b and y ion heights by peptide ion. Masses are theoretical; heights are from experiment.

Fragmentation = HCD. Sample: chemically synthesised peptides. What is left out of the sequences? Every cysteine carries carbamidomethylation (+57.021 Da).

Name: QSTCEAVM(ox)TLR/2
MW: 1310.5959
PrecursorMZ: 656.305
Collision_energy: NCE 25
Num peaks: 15
175.119 207 y1
216.098 263 b2
288.203 70 y2
317.146 231 b3
389.251 310 y3
498.236 232 y8^2+
536.286 716 y4
548.760 308 y9^2+
592.276 47 y10^2+
635.354 639 y5
706.392 999 y6
835.434 600 y7
995.465 460 y8
1096.513 516 y9
1183.545 219 y10

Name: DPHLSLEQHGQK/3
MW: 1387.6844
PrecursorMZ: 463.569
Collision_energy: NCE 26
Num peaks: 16
147.113 265 y1
213.087 56 b2
299.159 111 y5^2+
332.193 219 y3
350.146 96 b3
363.680 66 y6^2+
420.222 189 y7^2+
463.738 999 y8^2+
469.252 256 y4
520.280 617 y9^2+
588.810 666 y10^2+
597.310 114 y5
621.797 71 b11^2+
663.346 65 b6
726.353 93 y6
926.469 90 y8

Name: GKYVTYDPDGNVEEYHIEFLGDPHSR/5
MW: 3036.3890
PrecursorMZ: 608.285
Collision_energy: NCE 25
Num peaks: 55
175.119 9 y1
186.124 124 b2
200.109 29 y3^2+
248.635 999 y4^2+
262.151 37 y2
275.155 3 b5^2+
306.148 11 y5^2+
334.659 24 y6^2+
349.187 46 b3
356.687 8 b6^2+
391.201 24 y7^2+
399.210 51 y3
414.200 53 b7^2+
436.555 13 y11^3+
448.255 141 b4
462.727 6 b8^2+
464.735 16 y8^2+
490.909 41 y12^3+
496.263 180 y4
520.240 16 b9^2+
529.257 14 y9^2+
533.923 25 y13^3+
548.751 9 b10^2+
549.303 46 b5
576.937 126 y14^3+
585.799 19 y10^2+
605.772 13 b11^2+
609.960 75 y15^3+
611.290 15 y5
647.974 17 y16^3+
654.328 23 y11^2+
655.307 19 b12^2+
666.982 29 y17^3+
668.311 85 y6
705.324 24 y18^3+
712.366 47 b6
735.860 24 y12^2+
737.675 205 y19^3+
776.017 23 y20^3+
781.395 28 y7
800.381 28 y13^2+
827.393 179 b7
830.372 6 y21^3+
864.902 63 y14^2+
914.437 27 y15^2+
928.464 17 y8
999.969 12 y17^2+
1039.473 9 b9
1055.474 7 b18^2+
1057.482 26 y18^2+
1057.506 26 y9
1096.495 8 b10
1129.008 5 b19^2+
1170.590 8 y10
1210.537 12 b11

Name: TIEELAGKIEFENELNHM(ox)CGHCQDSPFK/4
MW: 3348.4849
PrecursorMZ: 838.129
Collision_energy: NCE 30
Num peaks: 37
147.113 161 y1
215.139 999 b2
294.181 54 y2
344.182 298 b3
391.234 249 y3
473.224 317 b4
478.266 573 y4
582.910 30 y14^3+
586.308 67 b5
593.293 50 y5
657.345 64 b6
663.938 73 y16^3+
691.768 84 y11^2+
721.352 68 y6
760.297 101 y12^2+
798.989 32 y19^3+
817.319 146 y13^2+
836.684 47 y20^3+
873.861 146 y14^2+
877.054 52 b22^3+
881.382 174 y7
898.390 209 y22^3+
922.069 312 y23^3+
958.083 57 b24^3+
959.763 173 y24^3+
995.404 138 y16^2+
1002.777 138 y25^3+
1018.441 125 y8
1019.444 125 b26^3+
1045.792 480 y26^3+
1059.925 62 y17^2+
1084.589 86 b10
1133.459 135 y18^2+
1197.980 130 y19^2+
1235.493 66 y10
1254.522 143 y20^2+
1347.081 63 y22^2+

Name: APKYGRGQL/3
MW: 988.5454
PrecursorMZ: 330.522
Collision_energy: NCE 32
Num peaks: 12
132.102 354 y1
169.097 183 b2
297.192 41 b3
317.182 24 y3
365.703 48 b7^2+
411.235 58 y7^2+
429.733 80 b8^2+
459.761 31 y8^2+
473.283 31 y4
530.305 280 y5
693.368 999 y6
821.463 314 y7

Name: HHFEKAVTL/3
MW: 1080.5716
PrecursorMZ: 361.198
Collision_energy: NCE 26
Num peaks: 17
132.102 999 y1
138.066 74 b2^2+
211.600 12 b3^2+
233.150 329 y2
275.125 763 b2
276.122 158 b4^2+
340.169 101 b5^2+
375.688 440 b6^2+
422.194 134 b3
425.222 278 b7^2+
475.746 223 b8^2+
531.350 67 y5
551.236 253 b4
660.393 24 y6
679.331 136 b5
750.368 101 b6
849.437 22 b7

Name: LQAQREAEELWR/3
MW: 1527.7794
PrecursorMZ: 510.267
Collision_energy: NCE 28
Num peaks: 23
175.119 14 y1
237.645 2 y3^2+
242.150 97 b2
299.177 2 b5^2+
313.187 9 b3
361.198 18 y2
363.698 5 b6^2+
399.217 4 b7^2+
463.738 3 b8^2+
474.282 27 y3
528.259 4 b9^2+
544.778 18 y8^2+
603.325 36 y4
608.807 61 y9^2+
644.326 999 y10^2+
708.355 300 y11^2+
726.389 3 b6
732.367 23 y5
797.426 4 b7
803.405 9 y6
926.469 4 b8
932.447 6 y7
1055.512 4 b9

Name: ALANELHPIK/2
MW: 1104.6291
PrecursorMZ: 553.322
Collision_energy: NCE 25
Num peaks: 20
147.113 176 y1
185.128 716 b2
256.166 152 b3
260.197 48 y2
357.250 594 y3
370.208 40 b4
375.201 9 b7^2+
425.743 95 y7^2+
461.261 686 y8^2+
494.309 212 y4
499.251 84 b5
517.803 305 y9^2+
607.393 176 y5
612.335 47 b6
736.435 155 y6
749.394 354 b7
846.447 22 b8
850.478 433 y7
921.515 999 y8
959.531 104 b9

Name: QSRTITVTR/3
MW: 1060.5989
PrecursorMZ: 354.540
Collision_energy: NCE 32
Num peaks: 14
175.119 603 y1
188.121 15 y3^2+
237.127 11 b4^2+
276.167 687 y2
372.199 62 b3
375.235 696 y3
423.761 66 y7^2+
467.277 313 y8^2+
473.247 328 b4
476.283 999 y4
586.331 37 b5
589.367 106 y5
687.378 20 b6
690.414 86 y6